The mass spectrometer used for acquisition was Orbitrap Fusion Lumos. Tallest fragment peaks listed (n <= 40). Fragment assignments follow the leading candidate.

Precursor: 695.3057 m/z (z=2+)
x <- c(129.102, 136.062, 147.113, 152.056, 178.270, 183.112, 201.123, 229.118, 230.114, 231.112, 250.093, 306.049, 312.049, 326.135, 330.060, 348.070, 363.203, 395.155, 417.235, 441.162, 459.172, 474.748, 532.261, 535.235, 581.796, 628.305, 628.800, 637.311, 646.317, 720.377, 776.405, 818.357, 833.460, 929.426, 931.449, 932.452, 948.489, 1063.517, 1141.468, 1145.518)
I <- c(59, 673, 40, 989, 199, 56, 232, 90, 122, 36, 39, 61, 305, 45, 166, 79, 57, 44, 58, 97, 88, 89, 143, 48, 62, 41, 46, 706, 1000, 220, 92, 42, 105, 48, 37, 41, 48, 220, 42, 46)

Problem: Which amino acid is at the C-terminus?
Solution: That is lysine (K).

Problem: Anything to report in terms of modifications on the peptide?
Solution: Yes, this peptide carries phosphorylation on S10.

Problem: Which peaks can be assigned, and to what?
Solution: y1+ 147.113 | y6+ 818.357 | y7+ 931.449 | b2+ 229.118 | b4+ 459.172 | b8+ 929.426 | y1-H2O+ 129.102 | y3-H3PO4+ 363.203 | y6-H3PO4+ 720.377 | y7-H3PO4+ 833.460 | y7-H3PO4++ 417.235 | y8-H3PO4+ 948.489 | y8-H3PO4++ 474.748 | y9-H3PO4+ 1063.517 | y9-H3PO4++ 532.261 | y10-H3PO4++ 581.796 | b3-H2O+ 326.135 | b4-H2O+ 441.162 | b10-H3PO4+ 1145.518 | a2+ 201.123 | precursor-H3PO4++ 646.317 | y7+ M+1 932.452

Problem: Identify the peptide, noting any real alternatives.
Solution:
1. EVDDLSNRFS[Phospho]K	0.95
2. EVDDLS[Phospho]NRFSK	0.05

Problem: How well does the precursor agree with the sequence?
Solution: Expected m/z 695.3059; deviation -0.3 ppm.

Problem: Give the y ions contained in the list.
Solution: y1, y6 and y7.